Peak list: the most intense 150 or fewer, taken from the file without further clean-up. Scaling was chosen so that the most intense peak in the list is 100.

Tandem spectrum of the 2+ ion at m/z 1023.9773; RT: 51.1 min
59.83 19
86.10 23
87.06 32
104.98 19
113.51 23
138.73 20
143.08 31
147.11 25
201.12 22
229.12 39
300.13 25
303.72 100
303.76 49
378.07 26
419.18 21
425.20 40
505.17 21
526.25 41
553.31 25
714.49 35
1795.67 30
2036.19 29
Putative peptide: AANGQDLSNYVAPGYTYDK
Probability: 0.60
Precursor neutral mass: 2045.940 Da
Matched peaks: 86.10 (imm L/I); 87.06 (imm N); 143.08 (b2); 147.11 (y1); 300.13 (int. NGQ); 425.20 (y3); 526.25 (y4)

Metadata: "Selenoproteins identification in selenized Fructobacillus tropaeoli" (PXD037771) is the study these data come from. Material from Fructobacillus tropaeoli was analysed. Recorded for this sample: strain: CRL 2034; material: cell-free extract; medium: MRSf; time: 24 h growth; extract: size-exclusion chromatography selenium peak fraction, trypsin digest. Peptides were generated by digestion with trypsin. MS instrument: Q Exactive HF | fragmentation: HCD.